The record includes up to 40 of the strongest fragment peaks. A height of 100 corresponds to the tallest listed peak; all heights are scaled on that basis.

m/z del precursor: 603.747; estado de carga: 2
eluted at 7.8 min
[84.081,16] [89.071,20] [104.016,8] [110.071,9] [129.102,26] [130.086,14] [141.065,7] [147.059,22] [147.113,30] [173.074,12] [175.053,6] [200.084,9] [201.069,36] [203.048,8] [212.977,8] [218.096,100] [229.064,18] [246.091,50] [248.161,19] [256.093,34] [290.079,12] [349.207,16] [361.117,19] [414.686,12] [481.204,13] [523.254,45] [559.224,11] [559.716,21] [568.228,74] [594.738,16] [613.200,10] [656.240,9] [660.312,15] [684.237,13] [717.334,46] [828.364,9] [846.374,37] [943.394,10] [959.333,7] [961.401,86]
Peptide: AC[Propionamide]DEGHC[Propionamide]TTK - 0.99
PTMs: propionamide on C2 and propionamide on C7
Formula: C46H75N15O19S2
Explained intensity: 79%
Bonds covered: 9 of 9
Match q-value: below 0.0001
Organism: Bos taurus
Interpreted peaks: 84.08 is imm K-NH3; 110.07 is imm H; 129.10 is y1-H2O; 130.09 is y1-NH3; 147.11 is y1; 218.10 is a2; 246.09 is b2; 248.16 is y2; 290.08 is C[Propionamide]D internal; 349.21 is y3; 361.12 is b3; 414.69 is y7-H2O^2; 481.20 is y8^2; 523.25 is y4; 559.22 is y9-H2O^2; 559.72 is y9-NH3^2; 568.23 is y9^2; 594.74 is p-H2O^2; 656.24 is a6; 660.31 is y5; 684.24 is b6; 717.33 is y6; 828.36 is y7-H2O; 846.37 is y7; 943.39 is y8-H2O; 959.33 is b8; 961.40 is y8

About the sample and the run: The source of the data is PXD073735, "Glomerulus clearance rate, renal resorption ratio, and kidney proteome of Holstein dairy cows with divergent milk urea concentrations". The sample originates from Bos taurus. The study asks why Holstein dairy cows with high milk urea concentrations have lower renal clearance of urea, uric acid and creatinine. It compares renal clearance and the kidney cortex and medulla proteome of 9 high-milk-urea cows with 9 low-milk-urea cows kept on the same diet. Experimental condition: strain: German Holstein; material: kidney cortex and medulla; medium: total mixed ration, 15% crude protein. Digest: trypsin. Instrument used: Q Exactive HF.